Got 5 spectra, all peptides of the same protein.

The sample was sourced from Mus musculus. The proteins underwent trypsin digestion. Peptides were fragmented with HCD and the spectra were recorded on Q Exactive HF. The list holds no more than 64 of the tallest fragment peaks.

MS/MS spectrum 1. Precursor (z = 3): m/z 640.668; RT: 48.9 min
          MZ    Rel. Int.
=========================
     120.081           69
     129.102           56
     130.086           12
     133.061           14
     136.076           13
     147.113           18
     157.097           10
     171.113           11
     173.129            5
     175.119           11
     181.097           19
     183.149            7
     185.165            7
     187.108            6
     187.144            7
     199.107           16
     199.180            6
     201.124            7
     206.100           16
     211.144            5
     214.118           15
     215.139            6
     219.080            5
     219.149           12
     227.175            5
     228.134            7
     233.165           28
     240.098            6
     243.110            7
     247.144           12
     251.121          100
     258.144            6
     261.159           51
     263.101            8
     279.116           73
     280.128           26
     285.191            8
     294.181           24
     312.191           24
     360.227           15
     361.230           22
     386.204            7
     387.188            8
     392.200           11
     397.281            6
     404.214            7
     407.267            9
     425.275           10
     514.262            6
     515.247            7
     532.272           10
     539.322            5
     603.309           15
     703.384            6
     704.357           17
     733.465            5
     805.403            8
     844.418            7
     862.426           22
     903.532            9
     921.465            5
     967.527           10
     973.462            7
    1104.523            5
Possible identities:
1) MFIPTLLNQGTTAQQEK, 0.99
Interpreted peaks: {"120.081": "Imm-F", "129.102": "y1-H2O", "130.086": "y1-NH3", "147.113": "y1", "171.113": "int. PT-CO", "181.097": "int. PT-H2O", "183.149": "int. IP-CO", "187.144": "int. TL-CO", "199.107": "int. PT", "199.180": "int. LL-CO", "211.144": "int. IP", "215.139": "int. TL", "227.175": "int. LL", "228.134": "int. LN", "233.165": "int. FI-CO", "243.110": "int. NQ", "251.121": "a2", "258.144": "y2-H2O", "261.159": "int. FI", "279.116": "b2", "294.181": "int. IPT-H2O", "312.191": "int. IPT", "386.204": "y3-H2O", "387.188": "y3-NH3", "392.200": "b3", "404.214": "y3", "425.275": "int. IPTL", "514.262": "y4-H2O", "515.247": "y4-NH3", "532.272": "y4", "539.322": "int. PTLLN", "603.309": "y5", "703.384": "b6", "704.357": "y6", "805.403": "y7", "844.418": "y8-H2O", "862.426": "y8", "973.462": "y9-NH3", "1104.523": "y10"}

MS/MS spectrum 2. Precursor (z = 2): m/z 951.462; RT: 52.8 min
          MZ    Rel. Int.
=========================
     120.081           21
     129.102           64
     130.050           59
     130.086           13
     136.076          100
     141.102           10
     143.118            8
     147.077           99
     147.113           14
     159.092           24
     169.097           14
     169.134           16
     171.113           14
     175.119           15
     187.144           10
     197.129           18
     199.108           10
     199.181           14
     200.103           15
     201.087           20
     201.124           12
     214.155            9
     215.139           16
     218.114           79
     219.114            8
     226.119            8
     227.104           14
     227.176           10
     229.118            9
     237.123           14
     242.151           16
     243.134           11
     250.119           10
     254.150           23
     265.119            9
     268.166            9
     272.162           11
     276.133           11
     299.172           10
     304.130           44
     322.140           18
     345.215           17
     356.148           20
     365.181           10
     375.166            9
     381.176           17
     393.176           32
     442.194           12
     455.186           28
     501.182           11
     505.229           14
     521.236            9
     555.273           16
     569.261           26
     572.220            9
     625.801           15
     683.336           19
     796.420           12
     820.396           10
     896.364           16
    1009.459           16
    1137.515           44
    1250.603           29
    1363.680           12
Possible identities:
1) WMHPSQELQIIGTYAQ, 0.99
Interpreted peaks: {"130.050": "y1-NH3", "136.076": "Imm-Y", "143.118": "int. IG-CO", "147.077": "y1", "159.092": "Imm-W", "171.113": "int. IG", "199.181": "int. II-CO", "200.103": "y2-H2O", "201.087": "y2-NH3", "214.155": "int. LQ-CO", "215.139": "int. EL-CO", "218.114": "y2", "227.176": "int. II", "237.123": "int. TY-CO", "242.151": "int. LQ", "243.134": "int. EL", "254.150": "int. IGT-H2O", "265.119": "int. TY", "272.162": "int. IGT", "304.130": "int. GTY-H2O", "322.140": "int. GTY", "381.176": "y3", "393.176": "int. GTYA", "442.194": "int. PSQE", "455.186": "b3", "505.229": "b8^2+", "521.236": "y5-H2O", "569.261": "b9^2+", "625.801": "b10^2+", "683.336": "int. PSQELQ", "896.364": "b7", "1009.459": "b8", "1137.515": "b9", "1250.603": "b10", "1363.680": "b11"}

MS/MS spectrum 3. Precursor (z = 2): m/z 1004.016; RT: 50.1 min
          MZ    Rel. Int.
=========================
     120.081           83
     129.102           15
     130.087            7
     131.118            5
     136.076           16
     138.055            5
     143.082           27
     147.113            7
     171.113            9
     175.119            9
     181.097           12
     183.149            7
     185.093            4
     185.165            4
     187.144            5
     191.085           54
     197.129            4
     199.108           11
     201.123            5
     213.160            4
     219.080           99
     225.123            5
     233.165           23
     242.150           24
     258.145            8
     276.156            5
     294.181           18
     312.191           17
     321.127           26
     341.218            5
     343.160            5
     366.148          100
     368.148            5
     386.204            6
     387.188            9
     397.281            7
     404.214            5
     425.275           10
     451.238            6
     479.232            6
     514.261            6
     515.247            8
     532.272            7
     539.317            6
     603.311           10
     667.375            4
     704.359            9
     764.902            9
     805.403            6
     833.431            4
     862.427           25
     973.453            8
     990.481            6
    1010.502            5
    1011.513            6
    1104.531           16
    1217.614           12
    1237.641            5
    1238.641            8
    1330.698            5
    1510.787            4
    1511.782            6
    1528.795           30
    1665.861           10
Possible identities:
1) SMFIPTLLNQGTTAQQEK, 0.99
Interpreted peaks: {"120.081": "Imm-F", "129.102": "y1-H2O", "130.087": "y1-NH3", "147.113": "y1", "171.113": "int. PT-CO", "181.097": "int. PT-H2O", "191.085": "a2", "199.108": "int. PT", "219.080": "b2", "258.145": "y2-H2O", "276.156": "y2", "294.181": "int. IPT-H2O", "312.191": "int. IPT", "341.218": "int. LLN", "366.148": "b3", "386.204": "y3-H2O", "387.188": "y3-NH3", "404.214": "y3", "425.275": "int. IPTL", "451.238": "a4", "479.232": "b4", "514.261": "y4-H2O", "515.247": "y4-NH3", "532.272": "y4", "539.317": "int. PTLLN", "603.311": "y5", "667.375": "int. PTLLNQ", "704.359": "y6", "764.902": "y14^2+", "805.403": "y7", "862.427": "y8", "973.453": "y9-NH3", "990.481": "y9", "1104.531": "y10", "1217.614": "y11", "1330.698": "y12", "1510.787": "y14-H2O", "1511.782": "y14-NH3", "1528.795": "y14"}

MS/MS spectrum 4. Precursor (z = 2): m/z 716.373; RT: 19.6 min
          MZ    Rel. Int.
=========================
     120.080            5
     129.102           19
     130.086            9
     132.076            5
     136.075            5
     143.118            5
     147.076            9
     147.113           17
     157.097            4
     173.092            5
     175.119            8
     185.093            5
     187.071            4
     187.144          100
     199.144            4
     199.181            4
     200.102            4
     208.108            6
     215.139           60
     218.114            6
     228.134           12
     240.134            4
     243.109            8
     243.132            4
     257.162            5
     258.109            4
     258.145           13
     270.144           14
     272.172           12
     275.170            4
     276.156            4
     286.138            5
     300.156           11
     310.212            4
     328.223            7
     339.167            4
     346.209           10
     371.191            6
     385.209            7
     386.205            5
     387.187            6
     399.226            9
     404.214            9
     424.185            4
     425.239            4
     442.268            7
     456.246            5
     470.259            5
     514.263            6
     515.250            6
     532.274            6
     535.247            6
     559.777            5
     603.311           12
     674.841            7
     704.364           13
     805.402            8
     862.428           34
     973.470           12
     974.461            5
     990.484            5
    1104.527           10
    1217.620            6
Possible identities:
1) TLLNQGTTAQQEK, 0.99
Interpreted peaks: {"129.102": "y1-H2O", "130.086": "y1-NH3", "147.113": "y1", "173.092": "int. TA", "187.144": "a2", "200.102": "int. AQ", "215.139": "b2", "228.134": "int. LN", "243.109": "int. NQ", "258.109": "int. QE", "258.145": "y2-H2O", "276.156": "y2", "310.212": "b3-H2O", "328.223": "b3", "386.205": "y3-H2O", "387.187": "y3-NH3", "404.214": "y3", "425.239": "b4-NH3", "442.268": "b4", "514.263": "y4-H2O", "515.250": "y4-NH3", "532.274": "y4", "603.311": "y5", "704.364": "y6", "805.402": "y7", "862.428": "y8", "973.470": "y9-NH3", "990.484": "y9", "1104.527": "y10", "1217.620": "y11"}

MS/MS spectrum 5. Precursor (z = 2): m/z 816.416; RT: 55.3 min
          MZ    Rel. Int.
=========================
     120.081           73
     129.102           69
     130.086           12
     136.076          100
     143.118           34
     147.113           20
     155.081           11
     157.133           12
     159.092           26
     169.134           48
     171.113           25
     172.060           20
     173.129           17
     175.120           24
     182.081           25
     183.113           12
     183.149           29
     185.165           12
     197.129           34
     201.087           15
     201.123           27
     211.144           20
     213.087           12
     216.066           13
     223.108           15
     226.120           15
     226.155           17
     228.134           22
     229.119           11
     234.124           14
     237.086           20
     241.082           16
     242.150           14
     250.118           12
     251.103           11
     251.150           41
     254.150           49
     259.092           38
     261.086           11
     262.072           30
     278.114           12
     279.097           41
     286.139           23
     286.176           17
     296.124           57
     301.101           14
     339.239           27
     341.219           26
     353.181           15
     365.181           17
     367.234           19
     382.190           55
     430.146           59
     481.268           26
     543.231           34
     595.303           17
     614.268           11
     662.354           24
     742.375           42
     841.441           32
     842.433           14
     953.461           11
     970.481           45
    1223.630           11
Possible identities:
1) LHMVNFVEPVGLNY, 0.99
Interpreted peaks: {"120.081": "Imm-F", "136.076": "Imm-Y", "182.081": "y1", "251.150": "b2", "254.150": "int. PVG", "278.114": "y2-H2O", "279.097": "y2-NH3", "296.124": "y2", "367.234": "int. PVGL", "382.190": "b3", "595.303": "b5", "662.354": "y6", "742.375": "b6", "841.441": "b7", "953.461": "b8-NH3", "970.481": "b8", "1223.630": "b11"}

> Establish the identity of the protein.
Peroxisomal acyl-coenzyme A oxidase 1 (Acox1, Q9R0H0).

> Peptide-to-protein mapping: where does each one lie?
LHMVNFVEPVGLNY (91-104), SMFIPTLLNQGTTAQQEK (105-122), MFIPTLLNQGTTAQQEK (106-122), TLLNQGTTAQQEK (110-122), WMHPSQELQIIGTYAQ (123-138).

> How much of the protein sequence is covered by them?
48 of 661 amino acid residues (7%).